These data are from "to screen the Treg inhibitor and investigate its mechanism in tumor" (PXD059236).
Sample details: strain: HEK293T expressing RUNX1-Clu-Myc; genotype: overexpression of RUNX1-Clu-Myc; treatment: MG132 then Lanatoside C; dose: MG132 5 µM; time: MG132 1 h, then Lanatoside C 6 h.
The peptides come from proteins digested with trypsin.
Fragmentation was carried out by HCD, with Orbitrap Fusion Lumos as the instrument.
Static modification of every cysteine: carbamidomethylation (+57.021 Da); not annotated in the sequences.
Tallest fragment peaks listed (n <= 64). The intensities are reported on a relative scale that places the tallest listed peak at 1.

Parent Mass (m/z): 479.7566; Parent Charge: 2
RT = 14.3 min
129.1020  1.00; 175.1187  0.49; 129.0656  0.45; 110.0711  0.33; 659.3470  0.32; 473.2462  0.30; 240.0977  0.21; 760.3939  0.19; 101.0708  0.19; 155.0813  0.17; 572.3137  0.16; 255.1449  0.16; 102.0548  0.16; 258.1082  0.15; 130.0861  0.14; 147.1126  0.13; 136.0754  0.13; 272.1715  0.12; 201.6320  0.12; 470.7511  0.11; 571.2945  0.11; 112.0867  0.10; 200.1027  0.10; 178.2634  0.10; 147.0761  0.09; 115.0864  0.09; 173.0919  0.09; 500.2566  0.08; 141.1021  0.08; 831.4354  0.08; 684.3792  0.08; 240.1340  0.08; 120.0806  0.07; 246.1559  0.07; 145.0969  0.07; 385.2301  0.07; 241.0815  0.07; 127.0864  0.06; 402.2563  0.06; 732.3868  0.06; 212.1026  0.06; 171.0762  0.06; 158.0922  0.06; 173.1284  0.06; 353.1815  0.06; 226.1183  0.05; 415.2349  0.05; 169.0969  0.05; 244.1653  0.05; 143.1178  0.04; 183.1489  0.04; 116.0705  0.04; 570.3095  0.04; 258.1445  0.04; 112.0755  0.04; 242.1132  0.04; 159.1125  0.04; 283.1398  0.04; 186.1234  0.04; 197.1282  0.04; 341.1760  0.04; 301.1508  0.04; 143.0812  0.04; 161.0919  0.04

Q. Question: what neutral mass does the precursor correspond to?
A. 957.499 Da, where the mass equals 2 times (m/z − 1.00728).

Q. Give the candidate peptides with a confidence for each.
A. EQLADARR (0.95)

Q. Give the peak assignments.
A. 101.0708: Imm-Q; 102.0548: a1; 112.0867: Imm-R-NH3; 158.0922: y1-NH3; 175.1187: y1; 240.0977: b2-H2O; 241.0815: b2-NH3; 258.1082: b2; 353.1815: b3-H2O; 385.2301: y3-NH3; 402.2563: y3; 415.2349: y7^2; 470.7511: parent-H2O^2; 500.2566: y4-NH3; 570.3095: y5-H2O; 571.2945: y5-NH3; 684.3792: y6-NH3
Probable co-eluting peptide: GAATSVSNPR, charge 2, m/z 480.25; its peaks: 129.0656: b2; 200.1027: b3; 272.1715: y2; 301.1508: b4; 473.2462: y4; 572.3137: y5; 659.3470: y6; 760.3939: y7; 831.4354: y8